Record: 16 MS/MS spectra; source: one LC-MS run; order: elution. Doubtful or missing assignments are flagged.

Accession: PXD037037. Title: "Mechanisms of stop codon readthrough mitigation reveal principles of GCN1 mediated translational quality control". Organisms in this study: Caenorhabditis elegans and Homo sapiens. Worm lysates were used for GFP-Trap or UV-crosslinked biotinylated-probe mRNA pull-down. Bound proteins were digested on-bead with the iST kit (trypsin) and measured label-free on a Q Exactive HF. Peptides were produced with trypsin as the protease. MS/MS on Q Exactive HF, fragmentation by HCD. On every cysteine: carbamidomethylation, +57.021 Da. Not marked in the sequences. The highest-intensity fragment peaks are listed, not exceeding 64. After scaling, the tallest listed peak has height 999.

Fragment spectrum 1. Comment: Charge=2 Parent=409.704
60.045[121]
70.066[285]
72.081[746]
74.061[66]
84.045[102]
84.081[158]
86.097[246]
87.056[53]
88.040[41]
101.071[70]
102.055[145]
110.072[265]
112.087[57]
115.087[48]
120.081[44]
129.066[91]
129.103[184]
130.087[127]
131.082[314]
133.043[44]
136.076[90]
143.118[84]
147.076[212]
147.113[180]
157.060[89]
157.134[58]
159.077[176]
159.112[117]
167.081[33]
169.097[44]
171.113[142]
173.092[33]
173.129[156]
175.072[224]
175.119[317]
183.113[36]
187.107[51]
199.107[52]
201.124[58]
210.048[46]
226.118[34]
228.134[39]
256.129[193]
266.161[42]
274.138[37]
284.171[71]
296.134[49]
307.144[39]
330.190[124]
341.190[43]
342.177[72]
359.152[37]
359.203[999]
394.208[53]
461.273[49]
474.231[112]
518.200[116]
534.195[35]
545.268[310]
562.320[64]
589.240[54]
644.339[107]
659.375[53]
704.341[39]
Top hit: SSVADPSR (likely)
Interpreted peaks:
60.045[121] "a1"
70.066[285] "immonium P"
72.081[746] "immonium V"
74.061[66] "n/a"
84.045[102] "n/a"
84.081[158] "n/a"
86.097[246] "n/a"
87.056[53] "n/a"
88.040[41] "immonium D"
101.071[70] "n/a"
102.055[145] "n/a"
110.072[265] "n/a"
112.087[57] "immonium R-NH3"
115.087[48] "n/a"
120.081[44] "n/a"
129.066[91] "n/a"
129.103[184] "n/a"
130.087[127] "n/a"
131.082[314] "n/a"
133.043[44] "n/a"
136.076[90] "n/a"
143.118[84] "int. VA-CO"
147.076[212] "a2"
147.113[180] "n/a"
157.060[89] "b2-H2O"
157.134[58] "n/a"
159.077[176] "n/a"
159.112[117] "int. SV-CO"
167.081[33] "n/a"
169.097[44] "int. SV-H2O"
171.113[142] "int. VA"
173.092[33] "n/a"
173.129[156] "n/a"
175.072[224] "b2"
175.119[317] "y1"
183.113[36] "n/a"
187.107[51] "int. SV"
199.107[52] "n/a"
201.124[58] "n/a"
210.048[46] "n/a"
226.118[34] "n/a"
228.134[39] "n/a"
256.129[193] "b3-H2O"
266.161[42] "n/a"
274.138[37] "b3"
284.171[71] "n/a"
296.134[49] "n/a"
307.144[39] "n/a"
330.190[124] "n/a"
341.190[43] "y3-H2O"
342.177[72] "y3-NH3"
359.152[37] "n/a"
359.203[999] "y3"
394.208[53] "n/a"
461.273[49] "n/a"
474.231[112] "y4"
518.200[116] "n/a"
534.195[35] "n/a"
545.268[310] "y5"
562.320[64] "n/a"
589.240[54] "n/a"
644.339[107] "y6"
659.375[53] "n/a"
704.341[39] "n/a"

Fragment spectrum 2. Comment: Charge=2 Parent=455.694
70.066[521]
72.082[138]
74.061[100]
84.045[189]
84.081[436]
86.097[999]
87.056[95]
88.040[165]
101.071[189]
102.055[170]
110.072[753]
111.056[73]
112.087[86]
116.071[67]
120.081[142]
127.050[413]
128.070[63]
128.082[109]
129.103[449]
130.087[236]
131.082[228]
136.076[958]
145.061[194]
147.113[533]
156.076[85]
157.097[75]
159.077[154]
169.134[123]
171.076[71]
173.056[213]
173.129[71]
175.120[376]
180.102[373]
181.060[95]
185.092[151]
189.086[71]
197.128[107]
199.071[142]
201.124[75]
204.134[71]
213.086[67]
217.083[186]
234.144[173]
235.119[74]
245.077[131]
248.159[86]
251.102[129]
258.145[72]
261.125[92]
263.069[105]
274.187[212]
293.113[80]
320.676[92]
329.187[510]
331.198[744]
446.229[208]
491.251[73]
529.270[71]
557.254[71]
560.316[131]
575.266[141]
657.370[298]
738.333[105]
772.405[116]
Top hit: GDYEDPSK (very likely)
PTMs: none
Interpreted peaks:
70.066[521] "immonium P"
72.082[138] "n/a"
74.061[100] "n/a"
84.045[189] "immonium E-H2O"
84.081[436] "immonium K-NH3"
86.097[999] "n/a"
87.056[95] "n/a"
88.040[165] "immonium D"
101.071[189] "n/a"
102.055[170] "immonium E"
110.072[753] "n/a"
111.056[73] "n/a"
112.087[86] "n/a"
116.071[67] "n/a"
120.081[142] "n/a"
127.050[413] "n/a"
128.070[63] "n/a"
128.082[109] "n/a"
129.103[449] "y1-H2O"
130.087[236] "y1-NH3"
131.082[228] "n/a"
136.076[958] "immonium Y"
145.061[194] "a2"
147.113[533] "y1"
156.076[85] "n/a"
157.097[75] "n/a"
159.077[154] "n/a"
169.134[123] "n/a"
171.076[71] "n/a"
173.056[213] "b2"
173.129[71] "n/a"
175.120[376] "n/a"
180.102[373] "n/a"
181.060[95] "n/a"
185.092[151] "n/a"
189.086[71] "n/a"
197.128[107] "n/a"
199.071[142] "n/a"
201.124[75] "n/a"
204.134[71] "n/a"
213.086[67] "n/a"
217.083[186] "n/a"
234.144[173] "y2"
235.119[74] "n/a"
245.077[131] "n/a"
248.159[86] "n/a"
251.102[129] "n/a"
258.145[72] "n/a"
261.125[92] "n/a"
263.069[105] "n/a"
274.187[212] "n/a"
293.113[80] "n/a"
320.676[92] "n/a"
329.187[510] "n/a"
331.198[744] "y3"
446.229[208] "y4"
491.251[73] "n/a"
529.270[71] "n/a"
557.254[71] "y5-H2O"
560.316[131] "n/a"
575.266[141] "y5"
657.370[298] "n/a"
738.333[105] "y6"
772.405[116] "n/a"

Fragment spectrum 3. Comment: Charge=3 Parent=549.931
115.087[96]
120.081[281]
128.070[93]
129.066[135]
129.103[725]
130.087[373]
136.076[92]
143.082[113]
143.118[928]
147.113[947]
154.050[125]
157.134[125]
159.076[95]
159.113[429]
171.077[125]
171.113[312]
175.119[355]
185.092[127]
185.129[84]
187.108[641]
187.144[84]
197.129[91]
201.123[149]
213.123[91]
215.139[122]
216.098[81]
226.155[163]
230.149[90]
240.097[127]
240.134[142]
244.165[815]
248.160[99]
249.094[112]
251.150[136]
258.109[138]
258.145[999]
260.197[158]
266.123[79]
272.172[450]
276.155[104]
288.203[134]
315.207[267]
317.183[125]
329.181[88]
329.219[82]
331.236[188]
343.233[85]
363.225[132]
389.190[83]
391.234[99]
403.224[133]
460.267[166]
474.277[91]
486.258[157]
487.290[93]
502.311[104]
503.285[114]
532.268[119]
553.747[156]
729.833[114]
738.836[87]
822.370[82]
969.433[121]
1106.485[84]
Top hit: no peptide assigned

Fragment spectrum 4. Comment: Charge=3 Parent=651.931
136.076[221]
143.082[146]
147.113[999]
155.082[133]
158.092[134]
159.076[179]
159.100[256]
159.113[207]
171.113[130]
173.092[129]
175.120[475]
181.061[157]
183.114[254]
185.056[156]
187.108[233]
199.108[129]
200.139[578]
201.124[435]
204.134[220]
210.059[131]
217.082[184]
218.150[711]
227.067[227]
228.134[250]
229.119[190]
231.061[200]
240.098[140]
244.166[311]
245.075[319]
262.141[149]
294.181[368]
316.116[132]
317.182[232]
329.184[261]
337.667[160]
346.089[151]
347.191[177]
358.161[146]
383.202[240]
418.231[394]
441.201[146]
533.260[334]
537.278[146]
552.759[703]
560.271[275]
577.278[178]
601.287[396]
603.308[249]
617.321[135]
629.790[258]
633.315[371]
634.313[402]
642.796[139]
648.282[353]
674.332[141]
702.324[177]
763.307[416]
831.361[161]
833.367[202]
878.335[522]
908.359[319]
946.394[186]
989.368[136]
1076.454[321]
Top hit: unknown

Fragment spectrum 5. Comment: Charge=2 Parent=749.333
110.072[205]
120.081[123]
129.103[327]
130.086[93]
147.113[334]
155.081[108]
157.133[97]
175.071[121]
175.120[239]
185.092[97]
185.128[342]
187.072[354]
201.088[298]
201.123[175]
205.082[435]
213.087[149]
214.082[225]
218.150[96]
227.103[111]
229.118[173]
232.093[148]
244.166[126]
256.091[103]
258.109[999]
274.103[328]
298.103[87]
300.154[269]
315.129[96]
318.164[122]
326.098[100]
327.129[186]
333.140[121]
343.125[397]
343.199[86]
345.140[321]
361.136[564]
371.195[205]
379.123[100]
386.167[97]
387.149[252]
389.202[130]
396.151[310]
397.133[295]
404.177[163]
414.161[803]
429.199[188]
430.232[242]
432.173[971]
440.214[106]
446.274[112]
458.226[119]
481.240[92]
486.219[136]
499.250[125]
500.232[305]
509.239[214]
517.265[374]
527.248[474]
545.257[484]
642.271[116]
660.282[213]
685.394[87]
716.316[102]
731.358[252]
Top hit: not identified

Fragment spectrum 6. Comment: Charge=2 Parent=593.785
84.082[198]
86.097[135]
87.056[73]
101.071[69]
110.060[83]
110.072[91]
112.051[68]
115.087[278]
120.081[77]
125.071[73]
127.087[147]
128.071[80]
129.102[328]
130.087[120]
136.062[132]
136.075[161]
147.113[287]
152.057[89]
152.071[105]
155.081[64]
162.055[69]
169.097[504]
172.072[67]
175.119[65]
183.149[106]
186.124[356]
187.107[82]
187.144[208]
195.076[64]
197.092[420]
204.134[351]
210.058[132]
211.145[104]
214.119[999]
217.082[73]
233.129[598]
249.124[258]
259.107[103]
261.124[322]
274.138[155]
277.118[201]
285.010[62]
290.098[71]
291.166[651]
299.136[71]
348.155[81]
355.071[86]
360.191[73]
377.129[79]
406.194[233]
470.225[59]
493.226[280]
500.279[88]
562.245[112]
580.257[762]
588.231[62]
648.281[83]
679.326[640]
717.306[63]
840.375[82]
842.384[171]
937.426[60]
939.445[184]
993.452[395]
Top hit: unknown

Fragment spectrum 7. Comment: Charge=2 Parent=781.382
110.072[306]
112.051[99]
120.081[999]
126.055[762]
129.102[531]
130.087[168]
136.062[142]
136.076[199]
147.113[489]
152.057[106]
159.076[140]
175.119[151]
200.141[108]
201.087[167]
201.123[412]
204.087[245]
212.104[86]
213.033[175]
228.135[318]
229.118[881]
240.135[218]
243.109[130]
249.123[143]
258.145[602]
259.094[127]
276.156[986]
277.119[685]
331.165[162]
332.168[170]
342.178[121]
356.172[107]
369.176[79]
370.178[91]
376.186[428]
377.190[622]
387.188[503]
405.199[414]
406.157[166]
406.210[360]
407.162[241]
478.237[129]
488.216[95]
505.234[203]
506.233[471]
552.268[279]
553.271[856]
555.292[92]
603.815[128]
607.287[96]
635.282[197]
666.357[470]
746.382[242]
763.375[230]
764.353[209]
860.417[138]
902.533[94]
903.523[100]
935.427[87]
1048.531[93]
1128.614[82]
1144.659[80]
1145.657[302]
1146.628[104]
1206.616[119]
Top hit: no peptide assigned

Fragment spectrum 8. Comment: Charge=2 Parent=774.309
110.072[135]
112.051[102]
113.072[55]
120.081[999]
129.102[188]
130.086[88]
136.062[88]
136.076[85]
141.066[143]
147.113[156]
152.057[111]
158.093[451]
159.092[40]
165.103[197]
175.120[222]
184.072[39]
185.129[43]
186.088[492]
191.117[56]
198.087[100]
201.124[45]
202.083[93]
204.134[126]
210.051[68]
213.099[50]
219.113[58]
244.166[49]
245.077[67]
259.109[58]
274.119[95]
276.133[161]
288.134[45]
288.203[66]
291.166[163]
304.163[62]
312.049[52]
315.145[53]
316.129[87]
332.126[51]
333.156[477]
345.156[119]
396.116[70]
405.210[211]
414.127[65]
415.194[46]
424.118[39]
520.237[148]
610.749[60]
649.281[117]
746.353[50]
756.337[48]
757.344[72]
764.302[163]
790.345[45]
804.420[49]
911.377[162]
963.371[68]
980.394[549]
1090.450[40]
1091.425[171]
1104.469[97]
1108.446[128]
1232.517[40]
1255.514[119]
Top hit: unidentified

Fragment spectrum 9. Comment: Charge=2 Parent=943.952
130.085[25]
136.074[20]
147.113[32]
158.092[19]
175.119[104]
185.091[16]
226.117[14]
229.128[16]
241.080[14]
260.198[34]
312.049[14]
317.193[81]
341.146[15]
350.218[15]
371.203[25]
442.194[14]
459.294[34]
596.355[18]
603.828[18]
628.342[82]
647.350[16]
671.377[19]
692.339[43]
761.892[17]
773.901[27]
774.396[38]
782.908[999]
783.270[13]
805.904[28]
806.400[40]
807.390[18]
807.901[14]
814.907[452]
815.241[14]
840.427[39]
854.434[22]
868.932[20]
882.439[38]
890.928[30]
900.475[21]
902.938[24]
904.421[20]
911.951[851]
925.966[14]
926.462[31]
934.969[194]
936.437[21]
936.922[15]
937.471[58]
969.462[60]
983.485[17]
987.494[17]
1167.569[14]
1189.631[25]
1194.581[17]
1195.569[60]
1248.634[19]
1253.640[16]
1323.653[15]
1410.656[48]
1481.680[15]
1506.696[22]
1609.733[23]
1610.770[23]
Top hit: [Acetyl]-TDPSSSPIRPDM[Oxidation]VEAAR (likely)
Interpreted peaks:
130.085[25] "n/a"
136.074[20] "n/a"
147.113[32] "n/a"
158.092[19] "y1-NH3"
175.119[104] "y1"
185.091[16] "n/a"
226.117[14] "n/a"
229.128[16] "y2-NH3"
241.080[14] "b2-H2O"
260.198[34] "n/a"
312.049[14] "n/a"
317.193[81] "y3"
341.146[15] "n/a"
350.218[15] "n/a"
371.203[25] "n/a"
442.194[14] "n/a"
459.294[34] "n/a"
596.355[18] "n/a"
603.828[18] "n/a"
628.342[82] "y6-CH4SO"
647.350[16] "n/a"
671.377[19] "n/a"
692.339[43] "y6"
761.892[17] "n/a"
773.901[27] "n/a"
774.396[38] "n/a"
782.908[999] "y15-CH4SO++"
783.270[13] "n/a"
805.904[28] "y15-H2O++"
806.400[40] "y15-NH3++"
807.390[18] "n/a"
807.901[14] "n/a"
814.907[452] "y15++"
815.241[14] "n/a"
840.427[39] "y8-CH4SO"
854.434[22] "n/a"
868.932[20] "n/a"
882.439[38] "n/a"
890.928[30] "n/a"
900.475[21] "n/a"
902.938[24] "n/a"
904.421[20] "y8"
911.951[851] "precursor-CH4SO++"
925.966[14] "n/a"
926.462[31] "n/a"
934.969[194] "n/a"
936.437[21] "n/a"
936.922[15] "n/a"
937.471[58] "n/a"
969.462[60] "n/a"
983.485[17] "b9"
987.494[17] "n/a"
1167.569[14] "a11"
1189.631[25] "n/a"
1194.581[17] "n/a"
1195.569[60] "b11"
1248.634[19] "n/a"
1253.640[16] "y11-NH3"
1323.653[15] "n/a"
1410.656[48] "n/a"
1481.680[15] "n/a"
1506.696[22] "n/a"
1609.733[23] "n/a"
1610.770[23] "n/a"

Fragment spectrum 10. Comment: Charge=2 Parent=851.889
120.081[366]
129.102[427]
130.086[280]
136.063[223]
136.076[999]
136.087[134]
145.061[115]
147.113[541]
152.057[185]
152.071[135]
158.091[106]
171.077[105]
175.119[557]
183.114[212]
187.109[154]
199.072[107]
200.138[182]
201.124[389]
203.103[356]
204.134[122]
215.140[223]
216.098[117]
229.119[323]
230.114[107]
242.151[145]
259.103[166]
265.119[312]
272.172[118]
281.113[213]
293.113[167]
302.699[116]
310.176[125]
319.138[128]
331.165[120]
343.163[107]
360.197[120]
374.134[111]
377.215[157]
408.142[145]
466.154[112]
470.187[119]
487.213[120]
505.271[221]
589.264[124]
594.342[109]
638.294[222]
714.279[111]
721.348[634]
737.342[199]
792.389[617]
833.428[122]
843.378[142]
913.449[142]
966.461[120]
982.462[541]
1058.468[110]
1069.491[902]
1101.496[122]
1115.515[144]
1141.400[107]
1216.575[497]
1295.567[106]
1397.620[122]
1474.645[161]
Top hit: none found

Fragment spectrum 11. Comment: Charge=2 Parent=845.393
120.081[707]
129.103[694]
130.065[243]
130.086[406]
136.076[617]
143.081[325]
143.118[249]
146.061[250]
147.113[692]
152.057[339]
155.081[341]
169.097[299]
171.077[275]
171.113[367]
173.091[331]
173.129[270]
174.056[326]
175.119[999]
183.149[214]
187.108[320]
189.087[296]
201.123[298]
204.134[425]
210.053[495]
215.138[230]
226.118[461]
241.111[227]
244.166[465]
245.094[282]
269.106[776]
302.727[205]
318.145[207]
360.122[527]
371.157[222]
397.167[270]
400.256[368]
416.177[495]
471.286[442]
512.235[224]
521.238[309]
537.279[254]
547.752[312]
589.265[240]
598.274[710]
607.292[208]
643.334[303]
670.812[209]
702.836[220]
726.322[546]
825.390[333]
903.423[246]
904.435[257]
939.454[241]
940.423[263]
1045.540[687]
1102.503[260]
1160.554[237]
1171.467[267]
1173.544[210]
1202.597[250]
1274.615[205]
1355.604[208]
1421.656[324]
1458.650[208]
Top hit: GIDPM[Oxidation]DPAAYGDAPVGK (very likely)
PTMs: oxidation on M5
Interpreted peaks:
120.081[707] "n/a"
129.103[694] "y1-H2O"
130.065[243] "n/a"
130.086[406] "y1-NH3"
136.076[617] "immonium Y"
143.081[325] "n/a"
143.118[249] "a2"
146.061[250] "n/a"
147.113[692] "y1"
152.057[339] "n/a"
155.081[341] "n/a"
169.097[299] "n/a"
171.077[275] "n/a"
171.113[367] "b2"
173.091[331] "n/a"
173.129[270] "n/a"
174.056[326] "n/a"
175.119[999] "n/a"
183.149[214] "n/a"
187.108[320] "y2-NH3"
189.087[296] "n/a"
201.123[298] "n/a"
204.134[425] "y2"
210.053[495] "n/a"
215.138[230] "n/a"
226.118[461] "n/a"
241.111[227] "n/a"
244.166[465] "n/a"
245.094[282] "n/a"
269.106[776] "n/a"
302.727[205] "n/a"
318.145[207] "n/a"
360.122[527] "int. DPM[Oxidation]"
371.157[222] "n/a"
397.167[270] "n/a"
400.256[368] "y4"
416.177[495] "n/a"
471.286[442] "y5"
512.235[224] "n/a"
521.238[309] "n/a"
537.279[254] "n/a"
547.752[312] "n/a"
589.265[240] "n/a"
598.274[710] "n/a"
607.292[208] "n/a"
643.334[303] "y7"
670.812[209] "n/a"
702.836[220] "y14++"
726.322[546] "n/a"
825.390[333] "n/a"
903.423[246] "n/a"
904.435[257] "n/a"
939.454[241] "n/a"
940.423[263] "n/a"
1045.540[687] "y11"
1102.503[260] "n/a"
1160.554[237] "y12"
1171.467[267] "n/a"
1173.544[210] "n/a"
1202.597[250] "n/a"
1274.615[205] "n/a"
1355.604[208] "n/a"
1421.656[324] "n/a"
1458.650[208] "n/a"

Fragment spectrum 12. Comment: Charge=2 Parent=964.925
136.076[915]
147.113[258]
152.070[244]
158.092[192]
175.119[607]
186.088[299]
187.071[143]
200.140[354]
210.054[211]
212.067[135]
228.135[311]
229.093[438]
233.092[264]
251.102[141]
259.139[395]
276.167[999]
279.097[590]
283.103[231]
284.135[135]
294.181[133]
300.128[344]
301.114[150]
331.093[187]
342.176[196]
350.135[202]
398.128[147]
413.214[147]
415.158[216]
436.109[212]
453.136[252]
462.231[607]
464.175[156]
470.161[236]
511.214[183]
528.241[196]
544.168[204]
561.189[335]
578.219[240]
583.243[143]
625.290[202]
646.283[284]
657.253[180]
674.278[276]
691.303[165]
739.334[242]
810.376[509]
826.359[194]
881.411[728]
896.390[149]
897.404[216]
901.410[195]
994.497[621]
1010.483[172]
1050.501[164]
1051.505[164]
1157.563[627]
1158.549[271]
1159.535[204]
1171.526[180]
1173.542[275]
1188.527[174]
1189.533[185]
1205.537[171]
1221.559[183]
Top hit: unidentified

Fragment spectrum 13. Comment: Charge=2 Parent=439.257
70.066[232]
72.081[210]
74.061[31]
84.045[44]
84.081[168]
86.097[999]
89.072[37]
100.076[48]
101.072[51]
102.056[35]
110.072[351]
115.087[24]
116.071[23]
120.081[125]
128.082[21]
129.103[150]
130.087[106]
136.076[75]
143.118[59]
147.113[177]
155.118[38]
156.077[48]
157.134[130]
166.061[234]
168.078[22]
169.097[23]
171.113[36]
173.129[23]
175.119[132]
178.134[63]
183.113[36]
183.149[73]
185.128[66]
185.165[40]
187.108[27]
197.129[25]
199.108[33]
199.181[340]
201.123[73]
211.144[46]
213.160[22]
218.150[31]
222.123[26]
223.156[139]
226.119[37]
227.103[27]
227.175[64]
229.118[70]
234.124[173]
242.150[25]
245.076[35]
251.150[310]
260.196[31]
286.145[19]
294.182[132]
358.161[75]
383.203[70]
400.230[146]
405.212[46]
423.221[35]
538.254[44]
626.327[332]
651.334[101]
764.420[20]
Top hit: LIIDEFK (toss-up); else IIIDEFK (toss-up)
The sequence fits with Ile and with Leu.
Interpreted peaks for the leading candidate:
70.066[232] "n/a"
72.081[210] "n/a"
74.061[31] "n/a"
84.045[44] "immonium E-H2O"
84.081[168] "immonium K-NH3"
86.097[999] "immonium L/I"
89.072[37] "n/a"
100.076[48] "n/a"
101.072[51] "n/a"
102.056[35] "immonium E"
110.072[351] "n/a"
115.087[24] "n/a"
116.071[23] "n/a"
120.081[125] "immonium F"
128.082[21] "n/a"
129.103[150] "y1-H2O"
130.087[106] "y1-NH3"
136.076[75] "n/a"
143.118[59] "n/a"
147.113[177] "y1"
155.118[38] "n/a"
156.077[48] "n/a"
157.134[130] "n/a"
166.061[234] "n/a"
168.078[22] "n/a"
169.097[23] "n/a"
171.113[36] "n/a"
173.129[23] "n/a"
175.119[132] "n/a"
178.134[63] "n/a"
183.113[36] "n/a"
183.149[73] "n/a"
185.128[66] "n/a"
185.165[40] "n/a"
187.108[27] "n/a"
197.129[25] "n/a"
199.108[33] "n/a"
199.181[340] "a2"
201.123[73] "n/a"
211.144[46] "n/a"
213.160[22] "n/a"
218.150[31] "n/a"
222.123[26] "n/a"
223.156[139] "n/a"
226.119[37] "n/a"
227.103[27] "n/a"
227.175[64] "b2"
229.118[70] "n/a"
234.124[173] "n/a"
242.150[25] "n/a"
245.076[35] "n/a"
251.150[310] "n/a"
260.196[31] "n/a"
286.145[19] "n/a"
294.182[132] "y2"
358.161[75] "int. IDE"
383.203[70] "n/a"
400.230[146] "n/a"
405.212[46] "y3-H2O"
423.221[35] "y3"
538.254[44] "y4"
626.327[332] "n/a"
651.334[101] "y5"
764.420[20] "y6"

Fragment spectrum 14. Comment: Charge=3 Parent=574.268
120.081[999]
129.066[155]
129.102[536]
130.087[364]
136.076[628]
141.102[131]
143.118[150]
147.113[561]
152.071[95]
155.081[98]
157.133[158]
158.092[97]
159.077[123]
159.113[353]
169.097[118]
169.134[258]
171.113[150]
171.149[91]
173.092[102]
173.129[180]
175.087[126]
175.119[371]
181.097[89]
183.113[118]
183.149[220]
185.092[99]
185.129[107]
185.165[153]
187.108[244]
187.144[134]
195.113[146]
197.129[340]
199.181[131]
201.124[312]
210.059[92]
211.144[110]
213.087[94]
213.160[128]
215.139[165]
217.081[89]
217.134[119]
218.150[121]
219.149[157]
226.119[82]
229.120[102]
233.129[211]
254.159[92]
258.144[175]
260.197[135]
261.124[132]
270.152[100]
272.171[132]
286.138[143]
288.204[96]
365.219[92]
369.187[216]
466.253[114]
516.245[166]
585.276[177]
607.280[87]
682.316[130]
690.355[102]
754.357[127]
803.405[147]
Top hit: unknown

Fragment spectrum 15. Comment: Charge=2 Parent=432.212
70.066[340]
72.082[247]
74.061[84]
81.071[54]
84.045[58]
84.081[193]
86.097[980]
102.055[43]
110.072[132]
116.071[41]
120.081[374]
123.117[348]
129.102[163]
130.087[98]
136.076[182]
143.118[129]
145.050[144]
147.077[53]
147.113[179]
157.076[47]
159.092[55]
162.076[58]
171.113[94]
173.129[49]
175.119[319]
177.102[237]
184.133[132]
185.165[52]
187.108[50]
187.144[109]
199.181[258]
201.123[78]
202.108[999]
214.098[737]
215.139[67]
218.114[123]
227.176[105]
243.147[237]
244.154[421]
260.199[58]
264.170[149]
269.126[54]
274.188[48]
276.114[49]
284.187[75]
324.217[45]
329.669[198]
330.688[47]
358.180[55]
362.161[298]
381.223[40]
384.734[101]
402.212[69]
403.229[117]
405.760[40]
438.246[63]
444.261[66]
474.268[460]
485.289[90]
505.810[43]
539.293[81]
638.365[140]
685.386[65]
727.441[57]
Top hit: none found

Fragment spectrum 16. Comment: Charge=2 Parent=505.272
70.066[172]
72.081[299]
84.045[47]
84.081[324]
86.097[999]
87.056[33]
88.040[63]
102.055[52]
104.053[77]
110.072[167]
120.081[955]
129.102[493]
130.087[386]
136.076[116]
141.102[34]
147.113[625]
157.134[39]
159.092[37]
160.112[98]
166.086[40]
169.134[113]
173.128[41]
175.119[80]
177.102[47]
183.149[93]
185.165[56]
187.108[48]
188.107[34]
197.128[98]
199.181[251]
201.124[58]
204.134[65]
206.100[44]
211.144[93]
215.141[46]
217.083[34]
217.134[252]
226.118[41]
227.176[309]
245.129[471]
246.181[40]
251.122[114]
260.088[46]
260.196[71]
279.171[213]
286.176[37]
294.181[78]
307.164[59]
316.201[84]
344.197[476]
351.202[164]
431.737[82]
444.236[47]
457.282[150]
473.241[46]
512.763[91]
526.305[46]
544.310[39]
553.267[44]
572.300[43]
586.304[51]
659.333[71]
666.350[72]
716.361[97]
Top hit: none found